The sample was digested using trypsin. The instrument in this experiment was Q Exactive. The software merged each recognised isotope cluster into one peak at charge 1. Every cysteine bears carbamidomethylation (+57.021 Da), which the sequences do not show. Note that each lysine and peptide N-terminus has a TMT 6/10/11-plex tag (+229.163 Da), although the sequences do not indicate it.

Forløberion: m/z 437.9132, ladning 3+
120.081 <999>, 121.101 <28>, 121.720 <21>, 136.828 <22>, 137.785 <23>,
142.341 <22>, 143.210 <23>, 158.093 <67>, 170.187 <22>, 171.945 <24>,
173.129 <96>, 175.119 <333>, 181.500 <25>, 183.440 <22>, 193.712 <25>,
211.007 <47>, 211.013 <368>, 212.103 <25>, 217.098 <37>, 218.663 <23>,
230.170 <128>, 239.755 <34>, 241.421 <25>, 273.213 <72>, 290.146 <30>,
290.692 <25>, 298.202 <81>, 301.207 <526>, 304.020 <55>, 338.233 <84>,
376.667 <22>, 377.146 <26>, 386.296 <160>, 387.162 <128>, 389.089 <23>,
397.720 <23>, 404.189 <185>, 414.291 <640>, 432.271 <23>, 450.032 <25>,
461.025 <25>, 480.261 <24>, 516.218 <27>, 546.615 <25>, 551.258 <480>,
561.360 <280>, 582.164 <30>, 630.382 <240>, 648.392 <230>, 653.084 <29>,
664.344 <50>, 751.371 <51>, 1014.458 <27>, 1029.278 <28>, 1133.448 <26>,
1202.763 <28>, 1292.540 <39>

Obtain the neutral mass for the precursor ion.
The neutral mass is 1310.718 Da, from (m/z − 1.00728) × 3.

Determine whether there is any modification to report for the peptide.
No modifications to list.

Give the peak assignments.
m/z 175.119: y1+ +R
m/z 290.146: y2+ +D
m/z 404.189: y3+ +N
m/z 664.344: y5+ +FL
m/z 751.371: y6+ +S
m/z 414.291: b2+ +IA
m/z 561.360: b3+ +F
m/z 648.392: b4+ +S
m/z 158.093: y1-NH3+
m/z 387.162: y3-NH3+
m/z 630.382: b4-H2O+
m/z 386.296: a2+
m/z 120.081: imm. F
m/z 230.170: intact tag

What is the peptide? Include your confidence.
IAFSFLNDR
Probability correct: 0.90
Runners-up: none